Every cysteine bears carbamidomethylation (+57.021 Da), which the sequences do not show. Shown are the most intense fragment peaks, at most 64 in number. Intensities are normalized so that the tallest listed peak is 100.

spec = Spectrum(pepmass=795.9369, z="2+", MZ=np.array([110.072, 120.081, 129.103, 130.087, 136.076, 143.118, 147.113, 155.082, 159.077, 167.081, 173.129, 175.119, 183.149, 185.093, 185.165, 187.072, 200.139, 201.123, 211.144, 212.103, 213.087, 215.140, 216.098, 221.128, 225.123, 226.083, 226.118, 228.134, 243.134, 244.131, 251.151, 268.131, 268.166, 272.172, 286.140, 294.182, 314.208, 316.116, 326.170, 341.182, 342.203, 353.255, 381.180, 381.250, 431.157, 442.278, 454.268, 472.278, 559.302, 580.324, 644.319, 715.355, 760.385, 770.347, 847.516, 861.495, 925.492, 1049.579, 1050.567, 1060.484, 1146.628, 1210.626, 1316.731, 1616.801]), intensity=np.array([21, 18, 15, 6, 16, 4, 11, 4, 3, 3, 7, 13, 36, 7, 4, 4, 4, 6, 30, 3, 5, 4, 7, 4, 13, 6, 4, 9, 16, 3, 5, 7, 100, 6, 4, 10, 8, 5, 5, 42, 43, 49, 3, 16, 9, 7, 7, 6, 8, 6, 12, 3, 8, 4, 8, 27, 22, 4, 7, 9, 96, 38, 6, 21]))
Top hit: PLGLPSTPLAPQM[+15.9949]PR
Est. probability: 0.95
Mods: oxidation on M13
Monoisotopic mass: 1589.8599 Da
Mass error: -0.4 ppm
Intensity explained: 53%
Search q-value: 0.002
Neutral mass: 1589.859 Da
Order not shown by the fragments: P1-L2, P5-T7, P8-L9, P11-M13
Ions assigned:
ion	m/z
y1 +R	175.119
y2 +P	272.172
y5 +PQM[+15.9949]	644.319
y6 +A	715.355
y8 +PL	925.492
y11 +PST	1210.626
b2 +PL	211.144
b3 +G	268.166
b4 +L	381.250
y5-CH4SO	580.324
y8-CH4SO	861.495
y10-CH4SO	1049.579
y11-CH4SO	1146.628
y13-CH4SO	1316.731
a2	183.149
a4	353.255
internal PST-H2O	268.131
internal PST	286.140

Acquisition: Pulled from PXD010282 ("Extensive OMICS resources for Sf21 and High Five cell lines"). The study's record names Spodoptera frugiperda and Trichoplusia ni. Experimental condition: strain: Sf21; material: cells; extract: tryptic peptides, high pH reversed-phase prefractionated; method: MaxQuant Andromeda peak list, HCD FTMS. Peptides were generated by digestion with trypsin. Charge deconvolution was applied to those fragments whose charge was readable.